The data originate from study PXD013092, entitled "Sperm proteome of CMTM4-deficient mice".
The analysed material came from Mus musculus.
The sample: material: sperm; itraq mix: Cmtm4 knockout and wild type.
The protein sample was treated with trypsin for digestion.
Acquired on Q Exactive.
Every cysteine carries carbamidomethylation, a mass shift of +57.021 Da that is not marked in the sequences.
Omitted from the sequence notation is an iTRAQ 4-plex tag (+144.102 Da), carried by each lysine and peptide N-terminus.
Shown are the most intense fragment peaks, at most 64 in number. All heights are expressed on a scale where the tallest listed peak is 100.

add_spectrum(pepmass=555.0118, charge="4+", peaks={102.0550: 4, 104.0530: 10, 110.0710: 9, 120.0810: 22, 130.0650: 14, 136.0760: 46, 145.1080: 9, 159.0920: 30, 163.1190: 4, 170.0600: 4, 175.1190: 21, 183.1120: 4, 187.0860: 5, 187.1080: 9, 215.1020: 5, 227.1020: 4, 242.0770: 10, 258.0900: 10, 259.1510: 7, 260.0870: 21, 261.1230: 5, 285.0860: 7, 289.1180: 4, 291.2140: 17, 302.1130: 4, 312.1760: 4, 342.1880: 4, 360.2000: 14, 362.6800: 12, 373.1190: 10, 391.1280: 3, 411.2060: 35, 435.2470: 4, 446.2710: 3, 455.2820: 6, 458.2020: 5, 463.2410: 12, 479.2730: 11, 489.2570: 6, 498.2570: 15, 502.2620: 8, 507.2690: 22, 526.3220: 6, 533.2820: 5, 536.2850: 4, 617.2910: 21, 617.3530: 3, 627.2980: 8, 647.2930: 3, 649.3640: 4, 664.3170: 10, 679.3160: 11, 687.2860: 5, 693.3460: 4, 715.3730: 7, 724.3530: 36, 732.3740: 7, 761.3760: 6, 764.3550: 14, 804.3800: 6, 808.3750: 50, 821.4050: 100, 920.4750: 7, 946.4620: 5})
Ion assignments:
imm E 102.0550
imm M 104.0530
imm H 110.0710
imm F 120.0810
tag ion 145.1080
imm W 159.0920
y1+ 175.1190
internal DV-CO 187.1080
internal DV 215.1020
internal PE 227.1020
internal DGS-H2O 242.0770
b1+ 259.1510
internal DGS 260.0870
internal WD 302.1130
y2+ 312.1760
b2-H2O+ 342.1880
b2+ 360.2000
y5++ 362.6800
internal DGSM 391.1280
y6++ 411.2060
a3+ 479.2730
b3-H2O+ 489.2570
y3+ 498.2570
b3+ 507.2690
y4+ 627.2980
y11-NH3++ 647.2930
b4+ 693.3460
y5+ 724.3530
y6-NH3+ 804.3800
b5+ 808.3750
y6+ 821.4050
y7+ 920.4750
Putative peptide: NTFWDVDGSMVPPEWHR, 99%
Modified residues: only the fixed ones | Mass error: -2.3 ppm | Matched intensity: 65% | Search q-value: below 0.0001 | Taxon: Mus musculus | Stretches of unproven order: V6-M10